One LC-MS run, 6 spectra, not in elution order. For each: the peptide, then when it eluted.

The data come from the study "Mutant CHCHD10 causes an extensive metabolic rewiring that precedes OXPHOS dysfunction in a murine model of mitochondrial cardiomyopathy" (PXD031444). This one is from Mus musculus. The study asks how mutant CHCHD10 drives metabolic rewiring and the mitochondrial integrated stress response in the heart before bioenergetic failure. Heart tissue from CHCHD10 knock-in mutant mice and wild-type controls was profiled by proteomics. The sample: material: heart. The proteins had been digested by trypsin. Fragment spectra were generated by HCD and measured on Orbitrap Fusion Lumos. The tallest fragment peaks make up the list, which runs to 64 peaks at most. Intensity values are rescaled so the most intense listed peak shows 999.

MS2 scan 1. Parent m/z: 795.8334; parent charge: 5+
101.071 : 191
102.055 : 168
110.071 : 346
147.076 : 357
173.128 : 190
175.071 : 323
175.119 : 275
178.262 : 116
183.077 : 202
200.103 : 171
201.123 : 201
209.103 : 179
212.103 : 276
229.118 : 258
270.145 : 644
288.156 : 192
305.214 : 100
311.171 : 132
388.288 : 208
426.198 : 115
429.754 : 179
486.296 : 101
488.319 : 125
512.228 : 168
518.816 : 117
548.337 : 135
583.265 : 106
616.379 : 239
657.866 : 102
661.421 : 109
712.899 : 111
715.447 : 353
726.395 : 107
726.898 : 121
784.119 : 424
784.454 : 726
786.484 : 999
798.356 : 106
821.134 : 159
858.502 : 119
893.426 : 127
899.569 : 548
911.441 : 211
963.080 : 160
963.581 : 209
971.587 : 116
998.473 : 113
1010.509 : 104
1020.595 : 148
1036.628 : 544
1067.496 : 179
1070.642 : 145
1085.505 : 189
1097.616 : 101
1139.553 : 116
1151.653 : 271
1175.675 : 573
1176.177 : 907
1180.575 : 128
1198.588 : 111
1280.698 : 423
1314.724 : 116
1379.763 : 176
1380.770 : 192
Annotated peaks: y1 +R at 175.119 | y4 +SLI at 488.319 | y5 +Q at 616.379 | y6 +V at 715.447 | y7 +A at 786.484 | y8 +L at 899.569 | y9 +H at 1036.628 | y9^2+ at 518.816 | y10 +D at 1151.653 | y11 +E at 1280.698 | y12 +V at 1379.763 | y14^2+ +K[TMTpro]L at 963.080 | y15^2+ +D at 1020.595 | y18^2+ +PNV at 1175.675 | y18^3+ at 784.119 | b2 +SS at 175.071 | b3 +L at 288.156 | b10 at 998.473 | b11 +S at 1085.505 | b12 +L at 1198.588 | y22-NH3^2+ at 1380.770 | b3-H2O at 270.145 | b11-H2O at 1067.496 | b12-H2O at 1180.575 | a2 at 147.076 | internal SL-CO at 173.128 | internal AQ at 200.103 | internal SL at 201.123 | internal AH at 209.103 | internal PN at 212.103 | internal VE at 229.118 | internal PNV at 311.171 | internal EAQP at 426.198 | internal DK[TMTpro] at 548.337 | internal DK[TMTpro]L at 661.421 | internal PNVDK[TMTpro] at 858.502 | internal PNVDK[TMTpro]L at 971.587 | Imm-Q at 101.071 | Imm-E at 102.055 | Imm-H at 110.071 | cleaved tag at 305.214 | y18^3+ 13C at 784.454 | y14^2+ 13C at 963.581 | y18^2+ 13C at 1176.177
Candidates, best first:
#1 SSLATMAHAQSLVEAQPNVDK[TMTpro]LVEDHLAVQSLIR	99%
Retention time: 87.2 min

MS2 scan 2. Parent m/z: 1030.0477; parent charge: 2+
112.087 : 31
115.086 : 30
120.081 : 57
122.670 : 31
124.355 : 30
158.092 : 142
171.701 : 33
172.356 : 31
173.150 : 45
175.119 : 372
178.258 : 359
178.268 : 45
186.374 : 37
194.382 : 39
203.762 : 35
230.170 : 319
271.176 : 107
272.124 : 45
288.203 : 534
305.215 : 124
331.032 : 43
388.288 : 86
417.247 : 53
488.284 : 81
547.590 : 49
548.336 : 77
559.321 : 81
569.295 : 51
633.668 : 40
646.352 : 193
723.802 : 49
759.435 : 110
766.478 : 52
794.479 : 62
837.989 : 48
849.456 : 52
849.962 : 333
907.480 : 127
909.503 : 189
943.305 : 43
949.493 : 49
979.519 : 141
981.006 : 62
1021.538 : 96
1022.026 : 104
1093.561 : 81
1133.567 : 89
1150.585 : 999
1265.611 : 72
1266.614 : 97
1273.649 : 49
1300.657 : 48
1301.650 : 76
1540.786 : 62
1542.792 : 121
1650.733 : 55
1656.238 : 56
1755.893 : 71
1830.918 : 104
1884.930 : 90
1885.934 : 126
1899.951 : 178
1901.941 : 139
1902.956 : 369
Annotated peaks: y1 +R at 175.119 | y2 +L at 288.203 | y3 +E at 417.247 | y4 +A at 488.284 | y5 +A at 559.321 | y6 +S at 646.352 | y7 +I at 759.435 | y9 +GY at 979.519 | y10 +N at 1093.561 | y11 +G at 1150.585 | y12 +D at 1265.611 | y13^2+ +K[TMTpro] at 849.456 | b4 at 794.479 | b5 +D at 909.503 | b8^2+ +GNG at 569.295 | b9 +Y at 1300.657 | y1-NH3 at 158.092 | y2-NH3 at 271.176 | y11-NH3 at 1133.567 | b6-NH3 at 949.493 | a4 at 766.478 | parent-NH3^2+ at 1021.538 | internal AAE at 272.124 | internal DK[TMTpro] at 548.336 | Imm-R-NH3 at 112.087 | Imm-F at 120.081 | cleaved tag at 305.215 | y12 13C at 1266.614 | b9 13C at 1301.650
Candidates, best first:
#1 VFDK[TMTpro]DGNGYISAAELR	99%
Retention time: 50.9 min

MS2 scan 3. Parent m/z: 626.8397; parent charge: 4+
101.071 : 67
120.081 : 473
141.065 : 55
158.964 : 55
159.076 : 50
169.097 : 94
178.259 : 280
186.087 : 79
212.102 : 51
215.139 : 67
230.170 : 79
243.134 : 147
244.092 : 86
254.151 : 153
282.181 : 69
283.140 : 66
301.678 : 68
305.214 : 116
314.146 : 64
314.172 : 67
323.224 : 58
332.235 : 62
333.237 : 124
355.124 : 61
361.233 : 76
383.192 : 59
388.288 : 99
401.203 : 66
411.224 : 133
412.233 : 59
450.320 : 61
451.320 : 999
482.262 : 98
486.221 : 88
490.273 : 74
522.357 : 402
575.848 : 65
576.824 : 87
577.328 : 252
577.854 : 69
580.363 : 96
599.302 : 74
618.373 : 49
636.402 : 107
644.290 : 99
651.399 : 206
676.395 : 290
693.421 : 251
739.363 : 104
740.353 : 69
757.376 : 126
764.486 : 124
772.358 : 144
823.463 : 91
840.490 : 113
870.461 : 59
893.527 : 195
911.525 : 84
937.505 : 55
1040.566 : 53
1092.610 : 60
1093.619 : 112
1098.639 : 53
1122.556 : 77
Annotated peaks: y1 +K[TMTpro] at 451.320 | y2 +A at 522.357 | y3 +N at 636.402 | y4 +G at 693.421 | y5 +F at 840.490 | y6 +A at 911.525 | y7 +E at 1040.566 | y8^2+ +L at 577.328 | b2 +GT at 159.076 | b4 +LE at 401.203 | b6 +DQ at 644.290 | b7 +I at 757.376 | b8 +I at 870.461 | y4-NH3 at 676.395 | y5-NH3 at 823.463 | y5-NH3^2+ at 412.233 | b2-H2O at 141.065 | b3-H2O at 254.151 | b4-H2O at 383.192 | b7-H2O at 739.363 | b7-NH3 at 740.353 | internal PA at 169.097 | internal AN at 186.087 | internal NP at 212.102 | internal TL at 215.139 | internal LE at 243.134 | internal DQ at 244.092 | internal PAL at 282.181 | internal ANP at 283.140 | internal QAN at 314.146 | internal ALE at 314.172 | internal PALE at 411.224 | internal PALEA at 482.262 | internal LEDQ at 486.221 | Imm-Q at 101.071 | Imm-F at 120.081 | cleaved tag at 305.214
Candidates, best first:
#1 GTLEDQIIQANPALEAFGNAK[TMTpro]	99%
Retention time: 91.1 min

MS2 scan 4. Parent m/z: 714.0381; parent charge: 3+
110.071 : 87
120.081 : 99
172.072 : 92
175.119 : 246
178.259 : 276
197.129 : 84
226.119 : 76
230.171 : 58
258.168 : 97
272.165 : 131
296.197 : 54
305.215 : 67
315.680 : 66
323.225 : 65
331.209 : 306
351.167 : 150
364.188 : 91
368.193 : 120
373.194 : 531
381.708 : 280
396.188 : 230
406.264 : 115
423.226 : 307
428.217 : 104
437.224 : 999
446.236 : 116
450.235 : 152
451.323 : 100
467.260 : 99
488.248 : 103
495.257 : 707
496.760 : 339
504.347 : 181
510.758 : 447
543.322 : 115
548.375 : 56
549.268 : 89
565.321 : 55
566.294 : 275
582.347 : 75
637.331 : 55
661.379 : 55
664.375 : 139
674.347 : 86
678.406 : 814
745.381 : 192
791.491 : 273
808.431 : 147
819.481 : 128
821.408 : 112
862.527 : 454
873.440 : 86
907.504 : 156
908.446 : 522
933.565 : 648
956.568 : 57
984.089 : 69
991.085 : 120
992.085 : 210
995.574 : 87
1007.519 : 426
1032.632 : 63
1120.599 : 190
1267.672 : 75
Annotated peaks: y1 +R at 175.119 | y3 +VG at 331.209 | y4 +D at 446.236 | y5 +K[Succinyl] at 674.347 | y6 +F at 821.408 | y7 +S at 908.446 | y8 +V at 1007.519 | y9 +L at 1120.599 | y10 +F at 1267.672 | b1 +[TMTpro]-T at 406.264 | b2 +H at 543.322 | b2^2+ at 272.165 | b3^2+ +S at 315.680 | b4 +D at 745.381 | b4^2+ at 373.194 | b5 +Q at 873.440 | b5^2+ at 437.224 | b6^2+ +F at 510.758 | y8-H2O^2+ at 495.257 | b4-H2O^2+ at 364.188 | Imm-H at 110.071 | Imm-F at 120.081 | cleaved tag at 305.215
Candidates, best first:
#1 [TMTpro]-THSDQFLVSFK[Succinyl]DVGR	90%
Retention time: 68.4 min

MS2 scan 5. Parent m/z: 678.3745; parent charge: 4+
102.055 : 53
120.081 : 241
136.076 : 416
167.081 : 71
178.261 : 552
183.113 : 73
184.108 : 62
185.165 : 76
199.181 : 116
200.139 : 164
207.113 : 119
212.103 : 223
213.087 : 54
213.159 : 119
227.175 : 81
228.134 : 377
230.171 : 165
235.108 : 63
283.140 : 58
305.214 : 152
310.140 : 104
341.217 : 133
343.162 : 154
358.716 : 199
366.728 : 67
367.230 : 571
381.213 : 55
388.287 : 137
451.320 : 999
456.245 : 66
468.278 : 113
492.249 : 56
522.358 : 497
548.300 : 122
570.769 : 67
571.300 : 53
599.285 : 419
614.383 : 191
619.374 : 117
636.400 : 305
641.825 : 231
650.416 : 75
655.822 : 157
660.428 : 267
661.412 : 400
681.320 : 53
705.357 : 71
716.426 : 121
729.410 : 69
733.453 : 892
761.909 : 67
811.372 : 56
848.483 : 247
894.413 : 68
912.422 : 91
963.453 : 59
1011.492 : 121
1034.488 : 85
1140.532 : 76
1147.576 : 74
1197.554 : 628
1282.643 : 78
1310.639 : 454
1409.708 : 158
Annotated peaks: y1 +K[TMTpro] at 451.320 | y2 +A at 522.358 | y3 +N at 636.400 | y4 +P at 733.453 | y4^2+ at 367.230 | y5 +D at 848.483 | b2 +YA at 235.108 | b7 at 811.372 | b8 +T at 912.422 | b9 +V at 1011.492 | b10 +E at 1140.532 | b10^2+ at 570.769 | b11 +G at 1197.554 | b12 +L at 1310.639 | b12^2+ at 655.822 | b13 +V at 1409.708 | b13^2+ at 705.357 | y3-NH3 at 619.374 | y4-NH3 at 716.426 | y4-NH3^2+ at 358.716 | b8-H2O at 894.413 | a2 at 207.113 | a12 at 1282.643 | internal PN-CO at 184.108 | internal LV-CO at 185.165 | internal LI-CO at 199.181 | internal LN-CO at 200.139 | internal PN at 212.103 | internal PD at 213.087 | internal LV at 213.159 | internal LI at 227.175 | internal LN at 228.134 | internal PNA at 283.140 | internal LIN at 341.217 | internal NID at 343.162 | internal INID at 456.245 | Imm-E at 102.055 | Imm-Y at 136.076 | cleaved tag at 305.214
Candidates, best first:
#1 YALNHPDTVEGLVLINIDPNAK[TMTpro]	99%
Retention time: 86.7 min

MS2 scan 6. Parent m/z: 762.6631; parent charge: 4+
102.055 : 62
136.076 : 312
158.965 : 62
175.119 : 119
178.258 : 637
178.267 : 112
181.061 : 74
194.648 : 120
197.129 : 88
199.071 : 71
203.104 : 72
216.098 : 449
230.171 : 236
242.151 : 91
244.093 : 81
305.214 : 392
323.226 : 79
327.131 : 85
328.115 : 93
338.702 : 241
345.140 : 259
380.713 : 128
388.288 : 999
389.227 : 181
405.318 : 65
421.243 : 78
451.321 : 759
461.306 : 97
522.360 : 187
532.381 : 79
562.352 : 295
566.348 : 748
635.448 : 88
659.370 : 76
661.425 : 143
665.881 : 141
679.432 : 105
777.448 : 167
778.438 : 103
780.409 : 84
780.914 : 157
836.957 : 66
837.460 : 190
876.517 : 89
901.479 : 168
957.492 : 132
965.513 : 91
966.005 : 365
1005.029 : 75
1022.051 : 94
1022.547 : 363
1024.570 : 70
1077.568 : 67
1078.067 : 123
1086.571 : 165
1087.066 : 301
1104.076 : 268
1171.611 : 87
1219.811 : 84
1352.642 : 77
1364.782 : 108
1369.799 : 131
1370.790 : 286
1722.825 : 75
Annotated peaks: y1 +K[TMTpro] at 451.321 | y2 +D at 566.348 | y3 +I at 679.432 | y8^2+ at 665.881 | y10^2+ +ND at 780.409 | y11^2+ +L at 836.957 | y12^2+ +E at 901.479 | y13^2+ +Q at 965.513 | y14^2+ +L at 1022.051 | y15^2+ +E at 1086.571 | b2 +TN at 216.098 | b3 +E at 345.140 | b4 +K[TMTpro] at 777.448 | b4^2+ at 389.227 | b5 +V at 876.517 | y3-H2O at 661.425 | y15-H2O^2+ at 1077.568 | y15-NH3^2+ at 1078.067 | b2-NH3 at 199.071 | b3-H2O at 327.131 | b3-NH3 at 328.115 | b4-NH3^2+ at 380.713 | Imm-E at 102.055 | Imm-Y at 136.076 | cleaved tag at 305.214 | y10^2+ 13C at 780.914 | y15^2+ 13C at 1087.066
Candidates, best first:
#1 TNEK[TMTpro]VELQELNDRFANYIDK[TMTpro]	99%
Retention time: 75.9 min